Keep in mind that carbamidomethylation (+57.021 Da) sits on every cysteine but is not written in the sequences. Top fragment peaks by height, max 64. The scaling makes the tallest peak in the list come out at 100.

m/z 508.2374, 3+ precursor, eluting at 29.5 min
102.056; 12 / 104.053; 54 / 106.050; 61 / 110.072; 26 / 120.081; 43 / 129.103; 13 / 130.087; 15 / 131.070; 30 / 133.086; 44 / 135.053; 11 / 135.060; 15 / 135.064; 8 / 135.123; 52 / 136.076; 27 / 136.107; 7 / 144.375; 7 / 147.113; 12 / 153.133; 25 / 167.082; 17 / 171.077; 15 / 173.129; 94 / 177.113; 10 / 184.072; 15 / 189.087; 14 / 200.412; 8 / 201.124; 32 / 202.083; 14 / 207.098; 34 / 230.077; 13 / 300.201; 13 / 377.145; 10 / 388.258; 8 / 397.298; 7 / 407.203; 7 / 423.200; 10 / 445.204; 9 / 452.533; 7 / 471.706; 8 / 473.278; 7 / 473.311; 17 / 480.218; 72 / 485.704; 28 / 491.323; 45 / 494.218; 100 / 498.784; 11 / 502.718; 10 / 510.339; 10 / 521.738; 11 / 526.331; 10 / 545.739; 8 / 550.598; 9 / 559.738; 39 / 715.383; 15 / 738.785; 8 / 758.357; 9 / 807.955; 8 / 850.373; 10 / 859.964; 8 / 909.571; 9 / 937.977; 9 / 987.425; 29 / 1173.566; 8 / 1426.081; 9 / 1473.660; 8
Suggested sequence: NDFTTRDHMVVTS (very strong, 99%)
Modifications: none; Calculated mass: 1521.6882 Da; Precursor mass error: +1.4 ppm; Matched intensity: 36%; Bonds covered: 7 of 12; Taxon: Mus musculus; Termini: one end was not made by the enzyme; Order not fixed by the main ion series: N1-D2, T4-D7
Annotation: 104.053 (immonium M) | 106.050 (y1) | 110.072 (immonium H) | 120.081 (immonium F) | 189.087 (y2-H2O) | 202.083 (a2) | 207.098 (y2) | 230.077 (b2) | 377.145 (b3) | 485.704 (b8-NH3(2+)) | 494.218 (b8(2+)) | 559.738 (b9(2+)) | 850.373 (b7) | 987.425 (b8)

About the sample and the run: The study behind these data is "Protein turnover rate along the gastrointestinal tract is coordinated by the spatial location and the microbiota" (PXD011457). Organism of origin: Mus musculus. The sample: treatment: germ-free. Protein digestion was performed with trypsin. Fragmentation type: HCD.